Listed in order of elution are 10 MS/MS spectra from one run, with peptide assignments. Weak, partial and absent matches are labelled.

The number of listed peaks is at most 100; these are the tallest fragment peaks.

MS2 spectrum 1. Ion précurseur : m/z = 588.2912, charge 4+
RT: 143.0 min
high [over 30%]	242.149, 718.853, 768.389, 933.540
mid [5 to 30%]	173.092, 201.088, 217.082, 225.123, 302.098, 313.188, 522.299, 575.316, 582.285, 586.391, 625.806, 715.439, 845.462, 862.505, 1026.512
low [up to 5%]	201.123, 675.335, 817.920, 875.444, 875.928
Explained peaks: 575.316 y5, 1026.512 y9, 582.285 y10²⁺ +H, 625.806 y11²⁺ +S, 675.335 y12²⁺ +V, 718.853 y13²⁺ +S, 768.389 y14²⁺ +V, 817.920 y15²⁺ +V, 875.444 y16²⁺ +D, 201.088 b2 +EA, 173.092 a2, 217.082 TD internal, 302.098 DAD internal
First choice: EALTDADVVSVSHGAWHGELTR
Estimated confidence: 90%
Formula: C101H156N30O35; Mass error: +0.3 ppm; Intensity explained: 47%; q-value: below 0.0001; From protein: Chaperone protein HscA homolog (hscA, Q88PK4)

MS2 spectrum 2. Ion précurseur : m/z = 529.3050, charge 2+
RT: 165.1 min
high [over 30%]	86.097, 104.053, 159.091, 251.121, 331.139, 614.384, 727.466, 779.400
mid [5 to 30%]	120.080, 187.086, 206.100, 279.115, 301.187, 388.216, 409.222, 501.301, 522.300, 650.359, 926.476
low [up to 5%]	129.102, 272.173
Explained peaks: 301.187 y3 +GPK, 388.216 y4 +S, 501.301 y5 +I, 614.384 y6 +I, 727.466 y7 +L, 331.139 b3 +SGW, 129.102 y1-H2O, 86.097 immonium L/I, 159.091 immonium W
First choice: SGWLIISGPK
Estimated confidence: 99%
Formula: C50H80N12O13; Mass error: -1.3 ppm; Intensity explained: 58%; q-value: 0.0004; From protein: Glutamate-pyruvate aminotransferase AlaA (alaA, Q88LQ7)

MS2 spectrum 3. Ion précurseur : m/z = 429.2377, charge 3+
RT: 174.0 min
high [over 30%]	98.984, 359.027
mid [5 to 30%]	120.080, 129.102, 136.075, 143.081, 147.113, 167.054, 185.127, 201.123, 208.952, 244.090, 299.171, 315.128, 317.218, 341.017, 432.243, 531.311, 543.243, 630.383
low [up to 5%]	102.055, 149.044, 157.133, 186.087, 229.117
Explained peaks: 147.113 y1 +K, 317.218 y3 +GI, 432.243 y4 +D, 531.311 y5 +V, 630.383 y6 +V, 186.087 b2 +NA, 299.171 b3 +L, 543.243 b5 +DE, 129.102 y1-H2O, 102.055 immonium E
First choice: NALDEIVVDGIK
Estimated confidence: 99%
Formula: C56H96N14O20; Mass error: -1.0 ppm; Intensity explained: 32%; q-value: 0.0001; From protein: Biotin carboxylase (accC, Q88QD6)

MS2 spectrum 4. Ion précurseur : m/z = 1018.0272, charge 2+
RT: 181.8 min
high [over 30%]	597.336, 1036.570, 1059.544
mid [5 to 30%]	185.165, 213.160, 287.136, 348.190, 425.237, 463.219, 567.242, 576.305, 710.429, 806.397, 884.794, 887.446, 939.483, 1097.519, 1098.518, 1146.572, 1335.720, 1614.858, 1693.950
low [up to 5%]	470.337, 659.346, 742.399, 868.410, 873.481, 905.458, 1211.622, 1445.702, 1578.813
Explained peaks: 470.337 y4, 1036.570 y9, 1335.720 y12 +GEL, 1578.813 y14 +GW, 287.136 b3 +GTQ, 567.242 PPEQD internal
First choice: GTQVAGWGELPPEQDPLLK
Estimated confidence: 90%
Formula: C92H143N23O29; Mass error: -1.2 ppm; Intensity explained: 32%; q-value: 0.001; From protein: Lipoprotein (PP_1161, Q88NP6)

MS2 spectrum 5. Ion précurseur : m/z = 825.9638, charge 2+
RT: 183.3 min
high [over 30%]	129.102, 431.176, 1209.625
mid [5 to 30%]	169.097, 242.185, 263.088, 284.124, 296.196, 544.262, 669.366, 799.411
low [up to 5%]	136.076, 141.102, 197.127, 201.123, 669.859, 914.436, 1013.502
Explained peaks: 799.411 y6, 914.436 y7 +D, 1013.502 y8 +V, 1209.625 y10 +PV, 669.366 y11²⁺ +K, 201.123 b2 +LS, 296.196 b3-H2O, 136.076 immonium Y
First choice: LSLKPVVDFNSYLR
Estimated confidence: 90%
Formula: C77H123N19O21; Mass error: -0.6 ppm; Intensity explained: 39%; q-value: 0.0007; From protein: Uncharacterized protein (PP_5658, A0A140FWK7)

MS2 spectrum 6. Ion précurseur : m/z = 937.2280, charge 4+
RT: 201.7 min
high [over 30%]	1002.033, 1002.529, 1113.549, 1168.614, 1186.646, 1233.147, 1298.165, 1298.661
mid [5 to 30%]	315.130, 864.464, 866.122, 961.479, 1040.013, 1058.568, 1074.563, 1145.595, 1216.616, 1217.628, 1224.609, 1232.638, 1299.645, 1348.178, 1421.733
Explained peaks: 1186.646 y10, 864.464 y15²⁺, 1002.033 y17²⁺ +FQ, 1058.568 y18²⁺ +L, 1168.614 y20²⁺ +GY, 1232.638 y21²⁺ +Q, 1298.165 y22²⁺ +M, 1002.529 y17²⁺ iso1, 1233.147 y21²⁺ iso1, 1298.661 y22²⁺ iso1
First choice: VLYASADGQFVMQGYLFQIQDGKPVNLTEKTER
Estimated confidence: 60%
Could also be: anything else [40%]

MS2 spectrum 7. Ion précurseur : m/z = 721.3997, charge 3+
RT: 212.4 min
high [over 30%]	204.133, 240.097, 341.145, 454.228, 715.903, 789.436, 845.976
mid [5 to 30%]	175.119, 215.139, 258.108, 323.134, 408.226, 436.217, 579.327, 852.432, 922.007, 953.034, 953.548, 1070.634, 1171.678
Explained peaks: 204.133 y2 +GK, 1070.634 y11, 1171.678 y12 +T, 715.903 y15²⁺ +SAT, 789.436 y16²⁺ +F, 845.976 y17²⁺ +L, 953.034 y19²⁺ +TL, 258.108 b2 +EQ, 240.097 b2-H2O, 341.145 b3-H2O, 454.228 b4-H2O, 215.139 TL internal
First choice: EQTLLFSATTGGAALRDIIGK
Estimated confidence: 90%
Formula: C95H160N26O31; Mass error: +1.4 ppm; Intensity explained: 78%; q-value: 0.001; From protein: ATP-dependent DEAD-box RNA helicase require for 50S ribosomal subunit biogenesis (srmB, Q88ED3)

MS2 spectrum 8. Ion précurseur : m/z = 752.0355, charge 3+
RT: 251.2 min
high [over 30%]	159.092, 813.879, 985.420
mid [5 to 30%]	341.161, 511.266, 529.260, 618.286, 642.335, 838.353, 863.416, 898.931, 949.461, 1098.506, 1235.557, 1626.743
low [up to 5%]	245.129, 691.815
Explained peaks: 838.353 y8, 985.420 y9 +F, 1098.506 y10 +L, 1235.557 y11 +H, 618.286 y11²⁺, 691.815 y12²⁺ +F, 1626.743 y14 +PF, 813.879 y14²⁺, 863.416 y15²⁺ +V, 898.931 y16²⁺ +A, 949.461 y17²⁺ +T, 511.266 b5-H2O, 245.129 PF internal, 642.335 PFFHL internal, 159.092 immonium W
First choice: GIWTAVPFFHLFGSEESSSR
Estimated confidence: 90%
Formula: C105H148N26O30; Mass error: -0.4 ppm; Intensity explained: 97%; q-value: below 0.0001; From protein: NADH-quinone oxidoreductase subunit G (nuoG, Q88FH2)

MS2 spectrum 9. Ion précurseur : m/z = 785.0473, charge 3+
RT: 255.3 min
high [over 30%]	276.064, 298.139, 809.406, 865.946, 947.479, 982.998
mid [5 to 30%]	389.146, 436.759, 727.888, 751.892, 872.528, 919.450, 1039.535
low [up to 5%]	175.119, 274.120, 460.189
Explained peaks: 175.119 y1 +R, 436.759 y7²⁺, 751.892 y12²⁺, 809.406 y13²⁺ +D, 865.946 y14²⁺ +I, 947.479 y15²⁺ +Y, 982.998 y16²⁺ +A, 1039.535 y17²⁺ +L, 276.064 b2 +DC(cam), 389.146 b3 +L, 460.189 b4 +A, 274.120 C(cam)L internal
First choice: DC(cam)LAYIDEVWTDMRPLSLR
Estimated confidence: 90%
Formula: C103H161N27O32S2; Mass error: -1.8 ppm; Intensity explained: 85%; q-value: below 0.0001; From protein: Antibiotic synthesis protein MbtH (PP_3808, Q88GB6)

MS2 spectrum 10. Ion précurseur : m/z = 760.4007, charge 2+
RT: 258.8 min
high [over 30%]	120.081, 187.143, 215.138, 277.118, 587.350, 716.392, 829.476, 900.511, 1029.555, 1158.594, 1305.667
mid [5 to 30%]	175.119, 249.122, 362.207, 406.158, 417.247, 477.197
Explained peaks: 175.119 y1 +R, 417.247 y3 +LE, 587.350 y5 +GL, 716.392 y6 +E, 829.476 y7 +I, 900.511 y8 +A, 1029.555 y9 +E, 1158.594 y10 +E, 1305.667 y11 +F, 215.138 b2 +TL, 362.207 b3 +F, 187.143 a2, 249.122 FE-CO internal, 277.118 FE internal, 406.158 FEE internal, 477.197 FEEA internal, 120.081 immonium F
First choice: TLFEEAIEGLLER
Estimated confidence: 99%
Formula: C68H110N16O23; Mass error: -4.0 ppm; Intensity explained: 100%; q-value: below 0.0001; From protein: DnaK protein (PP_4849, Q88DH6)

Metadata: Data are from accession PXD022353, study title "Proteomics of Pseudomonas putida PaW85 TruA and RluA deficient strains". The sample material stems from Pseudomonas putida KT2440. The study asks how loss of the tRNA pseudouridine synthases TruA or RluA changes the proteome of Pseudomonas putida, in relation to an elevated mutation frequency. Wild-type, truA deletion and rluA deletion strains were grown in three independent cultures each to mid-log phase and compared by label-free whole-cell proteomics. Sample conditions: strain: PaW85 (KT2440 isogenic); material: whole cells; genotype: wild type; medium: M9 glucose + casamino acids; time: mid-log phase. The protease used was trypsin. The instrument used was LTQ Orbitrap XL.